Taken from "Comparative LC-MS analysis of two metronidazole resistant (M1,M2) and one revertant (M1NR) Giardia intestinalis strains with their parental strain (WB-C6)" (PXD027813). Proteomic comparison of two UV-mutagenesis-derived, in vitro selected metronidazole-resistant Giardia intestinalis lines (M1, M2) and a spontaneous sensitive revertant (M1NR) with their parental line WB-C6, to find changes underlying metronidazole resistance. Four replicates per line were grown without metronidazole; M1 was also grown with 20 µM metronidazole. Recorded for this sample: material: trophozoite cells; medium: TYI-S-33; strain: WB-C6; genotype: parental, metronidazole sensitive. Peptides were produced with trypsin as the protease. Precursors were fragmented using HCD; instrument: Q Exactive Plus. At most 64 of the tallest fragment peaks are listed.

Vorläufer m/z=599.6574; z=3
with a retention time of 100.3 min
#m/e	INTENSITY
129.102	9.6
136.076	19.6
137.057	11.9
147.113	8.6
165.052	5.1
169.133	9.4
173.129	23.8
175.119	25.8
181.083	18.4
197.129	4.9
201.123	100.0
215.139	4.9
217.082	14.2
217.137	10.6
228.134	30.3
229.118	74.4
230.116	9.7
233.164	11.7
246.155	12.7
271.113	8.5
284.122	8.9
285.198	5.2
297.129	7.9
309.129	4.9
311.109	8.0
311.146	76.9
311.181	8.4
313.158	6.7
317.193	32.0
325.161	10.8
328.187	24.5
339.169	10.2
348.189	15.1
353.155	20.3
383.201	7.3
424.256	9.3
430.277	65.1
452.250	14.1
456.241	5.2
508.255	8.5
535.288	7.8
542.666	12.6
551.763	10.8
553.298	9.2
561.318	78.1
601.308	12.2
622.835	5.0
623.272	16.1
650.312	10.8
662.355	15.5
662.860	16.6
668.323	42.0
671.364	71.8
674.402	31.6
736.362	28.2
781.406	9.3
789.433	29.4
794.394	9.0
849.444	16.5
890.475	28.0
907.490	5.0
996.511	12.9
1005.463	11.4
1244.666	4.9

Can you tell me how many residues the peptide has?
Residues: 17.

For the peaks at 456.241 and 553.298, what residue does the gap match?
The step is 97.057; proline (P) has residue mass 97.053 and matches it.

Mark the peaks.
y1	175.119
int(LT-H2O)	197.129
a2	201.123
int(LT)	215.139
int(TD)	217.082
int(VQ)	228.134
b2	229.118
y2	246.155
y3	317.193
b3	328.187
int(PPSG)	339.169
y4	430.277
int(PPSGL)	452.250
b4	456.241
b5-H2O	535.288
b5	553.298
y5	561.318
y12++	622.835
y13-H2O++	662.355
y13-H2O++ isotope	662.860
y13++	671.364
y6	674.402
y7	789.433
y8	890.475
b9	907.490
y12	1244.666

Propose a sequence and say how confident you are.
1. DIVQPPSGLTDLMIAAR [99%]

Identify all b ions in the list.
b2, b3, b4, b5 and b9.